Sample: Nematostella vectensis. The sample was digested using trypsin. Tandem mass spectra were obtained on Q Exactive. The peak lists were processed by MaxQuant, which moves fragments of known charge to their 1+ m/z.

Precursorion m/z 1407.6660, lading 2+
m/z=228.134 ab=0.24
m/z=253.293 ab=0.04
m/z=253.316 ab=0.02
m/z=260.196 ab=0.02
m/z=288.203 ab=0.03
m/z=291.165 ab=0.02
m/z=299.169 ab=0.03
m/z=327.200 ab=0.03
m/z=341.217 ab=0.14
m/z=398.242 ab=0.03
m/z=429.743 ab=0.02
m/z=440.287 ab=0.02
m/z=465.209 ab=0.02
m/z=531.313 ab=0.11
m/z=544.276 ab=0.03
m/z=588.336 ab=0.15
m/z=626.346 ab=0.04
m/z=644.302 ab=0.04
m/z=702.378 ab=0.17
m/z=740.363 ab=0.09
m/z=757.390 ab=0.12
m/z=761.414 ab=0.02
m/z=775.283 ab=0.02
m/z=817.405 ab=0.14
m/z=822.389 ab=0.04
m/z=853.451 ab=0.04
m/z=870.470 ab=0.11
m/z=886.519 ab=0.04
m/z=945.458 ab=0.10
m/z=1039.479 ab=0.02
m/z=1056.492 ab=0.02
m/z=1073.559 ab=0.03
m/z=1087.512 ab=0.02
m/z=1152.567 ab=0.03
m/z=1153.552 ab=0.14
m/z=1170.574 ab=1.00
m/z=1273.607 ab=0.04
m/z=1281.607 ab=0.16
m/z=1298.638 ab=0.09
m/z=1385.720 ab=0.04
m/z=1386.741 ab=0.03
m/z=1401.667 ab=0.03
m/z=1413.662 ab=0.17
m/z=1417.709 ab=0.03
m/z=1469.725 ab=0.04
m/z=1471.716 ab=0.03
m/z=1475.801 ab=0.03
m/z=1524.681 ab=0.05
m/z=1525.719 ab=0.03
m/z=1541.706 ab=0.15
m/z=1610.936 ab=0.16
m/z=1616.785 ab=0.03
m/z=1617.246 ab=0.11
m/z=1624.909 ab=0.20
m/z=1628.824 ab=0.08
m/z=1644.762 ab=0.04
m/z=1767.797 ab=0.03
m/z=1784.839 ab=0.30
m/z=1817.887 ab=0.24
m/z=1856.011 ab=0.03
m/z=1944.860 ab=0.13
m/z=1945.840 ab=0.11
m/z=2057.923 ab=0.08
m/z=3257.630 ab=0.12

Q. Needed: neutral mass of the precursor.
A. 2813.317 Da = 2 × (m/z − 1.00728).

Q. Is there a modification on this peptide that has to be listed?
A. Yes, carbamidomethylation on C9.

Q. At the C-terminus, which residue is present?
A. L/I = leucine or isoleucine.

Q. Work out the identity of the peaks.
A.
mz,ion
260.20,y2
531.31,y5
588.34,y6
702.38,y7
817.41,y8
945.46,y9
1170.57,y11
1298.64,y12
1413.66,y13
1541.71,y14
1784.84,y16
1944.86,y17
2057.92,y18
228.13,b2
341.22,b3
440.29,b4
626.35,b6
757.39,b7
870.47,b8
1087.51,b10
1273.61,b11
1401.67,b12
1644.76,b14
1056.49,y10-17
1152.57,y11-18
1153.55,y11-17
1281.61,y12-17
1524.68,y14-17
1767.80,y16-17
740.36,b7-17
853.45,b8-17
327.20,NIV internal
398.24,NIVA internal

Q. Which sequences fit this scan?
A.
1) LNIVADMLC(cam)GWQDQPQQDNGPSSKL (0.99)

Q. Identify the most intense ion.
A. The ion y11 accounts for m/z 1170.574: the last 11 residues (PQQDNGPSSKL), charge 1+.